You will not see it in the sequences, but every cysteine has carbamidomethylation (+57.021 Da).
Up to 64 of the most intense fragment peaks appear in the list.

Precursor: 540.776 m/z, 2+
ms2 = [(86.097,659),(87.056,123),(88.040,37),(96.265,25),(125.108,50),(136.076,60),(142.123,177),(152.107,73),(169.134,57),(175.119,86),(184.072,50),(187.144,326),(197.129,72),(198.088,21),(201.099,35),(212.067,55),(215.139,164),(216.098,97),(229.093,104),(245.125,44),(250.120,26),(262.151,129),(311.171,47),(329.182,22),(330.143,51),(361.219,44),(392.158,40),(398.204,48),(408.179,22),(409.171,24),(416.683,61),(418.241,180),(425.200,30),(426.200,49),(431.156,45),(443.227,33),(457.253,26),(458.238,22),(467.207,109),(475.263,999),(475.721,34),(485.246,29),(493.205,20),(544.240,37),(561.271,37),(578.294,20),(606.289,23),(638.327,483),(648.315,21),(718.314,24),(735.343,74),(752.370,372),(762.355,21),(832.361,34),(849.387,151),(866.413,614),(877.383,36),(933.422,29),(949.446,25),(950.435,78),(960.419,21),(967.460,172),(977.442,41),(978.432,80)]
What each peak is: {"175.119": "y1", "262.151": "y2", "361.219": "y3", "418.241": "y4", "475.263": "y5", "638.327": "y6", "752.370": "y7", "866.413": "y8", "967.460": "y9", "215.139": "b2", "329.182": "b3", "443.227": "b4", "606.289": "b5", "245.125": "y2-NH3", "457.253": "y5-H2O", "458.238": "y5-NH3", "735.343": "y7-NH3", "849.387": "y8-NH3", "425.200": "y8-NH3^2+", "949.446": "y9-H2O", "950.435": "y9-NH3", "475.721": "y9-NH3^2+", "197.129": "b2-H2O", "311.171": "b3-H2O", "426.200": "b4-NH3", "187.144": "a2", "578.294": "a5", "198.088": "int. TN-H2O", "201.099": "int. NN-CO", "216.098": "int. TN", "229.093": "int. NN", "330.143": "int. TNN", "392.158": "int. NNY", "493.205": "int. TNNY", "86.097": "Imm-L/I", "87.056": "Imm-N", "136.076": "Imm-Y"}
Peptide call: LTNNYGGVSR, very high, 99%
Modifications: none
Calculated monoisotopic mass: 1079.5360 Da
Share of listed intensity explained: 81%
Backbone bonds with an ion: 9 of 9
From protein: Sialic acid-specific 9-O-acetylesterase (PBR_0354, D8DY05)
Measured neutral mass: 1079.537 Da
Residues the ladder does not order: none

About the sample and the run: Sample: Segatella baroniae B14. Sample conditions: strain: B14; material: cells; medium: M2-B. The protease used was trypsin. Note that the data were acquired on Q Exactive HF with HCD fragmentation.